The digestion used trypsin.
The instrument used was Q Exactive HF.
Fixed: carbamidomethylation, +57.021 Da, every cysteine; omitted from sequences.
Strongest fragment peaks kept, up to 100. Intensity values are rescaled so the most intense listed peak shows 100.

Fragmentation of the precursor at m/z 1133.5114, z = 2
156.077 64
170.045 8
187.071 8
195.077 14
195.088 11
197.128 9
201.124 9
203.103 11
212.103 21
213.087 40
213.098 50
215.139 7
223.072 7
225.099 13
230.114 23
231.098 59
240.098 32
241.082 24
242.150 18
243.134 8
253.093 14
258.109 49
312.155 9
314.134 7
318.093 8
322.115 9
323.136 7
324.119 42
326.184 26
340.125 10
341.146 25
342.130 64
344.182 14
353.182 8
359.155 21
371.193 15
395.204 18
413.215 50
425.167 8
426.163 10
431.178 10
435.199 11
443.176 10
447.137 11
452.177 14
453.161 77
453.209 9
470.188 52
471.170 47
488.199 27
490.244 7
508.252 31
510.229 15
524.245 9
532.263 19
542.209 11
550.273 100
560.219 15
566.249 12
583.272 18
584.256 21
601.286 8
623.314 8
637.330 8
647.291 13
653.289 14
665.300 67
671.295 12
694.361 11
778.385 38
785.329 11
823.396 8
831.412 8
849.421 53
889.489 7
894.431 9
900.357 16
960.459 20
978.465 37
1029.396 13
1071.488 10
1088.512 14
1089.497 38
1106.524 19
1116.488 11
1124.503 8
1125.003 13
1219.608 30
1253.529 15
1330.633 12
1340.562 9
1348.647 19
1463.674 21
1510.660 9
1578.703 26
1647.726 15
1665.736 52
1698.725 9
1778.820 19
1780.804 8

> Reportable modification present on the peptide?
No reportable modification.

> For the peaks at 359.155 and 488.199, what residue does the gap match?
Between the peaks lies a gap of 129.044, matching glutamate (E), for which the residue mass is 129.043.

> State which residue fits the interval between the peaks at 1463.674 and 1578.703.
The match is aspartate (D): gap 115.029, residue mass 115.027.

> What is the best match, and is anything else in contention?
1) QETELSDDELQEAIDHSLGH - 0.99

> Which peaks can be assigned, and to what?
156.08,y1
195.09,y2-H2O
201.12,int. LS
203.10,int. ET-CO
213.09,int. ET-H2O
213.10,y2
215.14,int. EL-CO
225.10,int. HS
230.11,a2
231.10,int. ET
240.10,b2-H2O
241.08,b2-NH3
242.15,int. LQ
243.13,int. EL
253.09,int. DH
258.11,b2
318.09,int. SDD
322.12,int. DHS-H2O
326.18,y3
340.13,int. DHS
341.15,b3-H2O
342.13,b3-NH3
344.18,int. TEL
353.18,int. ELQ-H2O
359.16,b3
371.19,int. ELQ
395.20,y4-H2O
413.22,y4
431.18,int. LSDD
447.14,int. SDDE
453.21,int. IDHS
470.19,b4-H2O
471.17,b4-NH3
488.20,b4
532.26,y5-H2O
550.27,y5
583.27,b5-H2O
584.26,b5-NH3
601.29,b5
647.29,y6-H2O
665.30,y6
671.30,b6-NH3
778.39,y7
785.33,b7-H2O
831.41,y8-H2O
849.42,y8
900.36,b8-H2O
960.46,y9-H2O
978.47,y9
1029.40,b9-H2O
1088.51,y10-H2O
1089.50,y10-NH3
1106.52,y10
1124.50,p-H2O++
1125.00,p-NH3++
1219.61,y11
1330.63,y12-H2O
1348.65,y12
1463.67,y13
1578.70,y14
1647.73,y15-H2O
1665.74,y15
1698.73,b15-H2O
1778.82,y16

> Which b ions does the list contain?
b2, b3, b4 and b5.